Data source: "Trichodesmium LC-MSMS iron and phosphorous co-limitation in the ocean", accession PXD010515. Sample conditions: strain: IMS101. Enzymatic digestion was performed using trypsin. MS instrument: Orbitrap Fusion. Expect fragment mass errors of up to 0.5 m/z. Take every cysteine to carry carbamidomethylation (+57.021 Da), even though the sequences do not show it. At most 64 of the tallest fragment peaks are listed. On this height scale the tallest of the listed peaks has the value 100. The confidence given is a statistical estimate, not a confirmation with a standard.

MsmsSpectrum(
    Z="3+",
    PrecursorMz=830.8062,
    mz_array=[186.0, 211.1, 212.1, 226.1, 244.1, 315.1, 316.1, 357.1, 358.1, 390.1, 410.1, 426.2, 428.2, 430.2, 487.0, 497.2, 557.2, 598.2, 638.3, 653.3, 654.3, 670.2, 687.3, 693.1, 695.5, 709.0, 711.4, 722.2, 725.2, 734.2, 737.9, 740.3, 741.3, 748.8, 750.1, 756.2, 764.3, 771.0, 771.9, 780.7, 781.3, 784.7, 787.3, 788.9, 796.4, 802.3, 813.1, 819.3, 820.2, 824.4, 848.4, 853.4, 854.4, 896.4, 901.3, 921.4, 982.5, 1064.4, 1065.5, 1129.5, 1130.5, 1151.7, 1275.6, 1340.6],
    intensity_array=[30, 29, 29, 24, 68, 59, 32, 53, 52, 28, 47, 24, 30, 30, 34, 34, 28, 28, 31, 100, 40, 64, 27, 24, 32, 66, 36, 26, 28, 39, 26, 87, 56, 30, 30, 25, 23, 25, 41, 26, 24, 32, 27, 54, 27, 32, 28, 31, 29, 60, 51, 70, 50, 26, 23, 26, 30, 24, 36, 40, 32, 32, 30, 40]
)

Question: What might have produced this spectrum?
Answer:
  IKDQLLLANAAPLM(ox)ELSPGAIAPK (high, 99%)

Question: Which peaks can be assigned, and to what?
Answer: y2-H2O at 226.1 | y2 at 244.1 | y3 at 315.1 | b3 at 357.1 | y4-H2O at 410.1 | y4 at 428.2 | b5 at 598.2 | y7 at 653.3 | y7 13C at 654.3 | y13++ at 670.2 | b6 at 711.4 | y8-H2O at 722.2 | y8 at 740.3 | a7 at 796.4 | b15++ at 819.3 | b7 at 824.4 | y9 at 853.4 | y10 at 982.5 | y11 at 1129.5 | y11 13C at 1130.5 | b11 at 1151.7

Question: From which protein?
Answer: Proton-translocating NADH-quinone oxidoreductase, chain L (Tery_0660, Q118H5), residues 465 to 488.